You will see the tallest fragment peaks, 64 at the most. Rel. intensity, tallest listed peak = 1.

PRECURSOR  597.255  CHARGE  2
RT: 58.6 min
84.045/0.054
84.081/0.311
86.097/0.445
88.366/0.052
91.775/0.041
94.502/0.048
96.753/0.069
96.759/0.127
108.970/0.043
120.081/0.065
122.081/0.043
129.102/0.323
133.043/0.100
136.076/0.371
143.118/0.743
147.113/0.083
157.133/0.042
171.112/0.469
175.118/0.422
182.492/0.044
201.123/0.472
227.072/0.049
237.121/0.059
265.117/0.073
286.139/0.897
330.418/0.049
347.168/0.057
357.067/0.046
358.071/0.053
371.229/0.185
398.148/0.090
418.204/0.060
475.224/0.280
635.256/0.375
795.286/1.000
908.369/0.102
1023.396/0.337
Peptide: VADIC[Carbamidomethyl]C[Carbamidomethyl]GAGDR
Reliability: 99%
PTMs: carbamidomethylation on C5 and carbamidomethylation on C6
Elemental formula: C45H76N16O18S2
Calculated mass: 1192.4965 Da
Intensity explained: 67%
Cleavages seen: 8 of 10
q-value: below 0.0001
Precursor neutral mass: 1192.495 Da
Order not shown by the fragments: V1-A2, G9-D10
Ions assigned: 86.097 (imm(L/I)), 133.043 (imm(C(cam))), 143.118 (a2), 171.112 (b2), 175.118 (y1), 286.139 (b3), 347.168 (y3), 398.148 (y7²⁺), 418.204 (y4), 475.224 (y5), 635.256 (y6), 795.286 (y7), 908.369 (y8), 1023.396 (y9)

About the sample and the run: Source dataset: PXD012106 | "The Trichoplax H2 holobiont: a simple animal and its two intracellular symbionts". This sample is of Trichoplax sp. H2 origin. Sample conditions: material: whole animals. Proteolysis was carried out with trypsin. These are HCD spectra acquired on Q Exactive.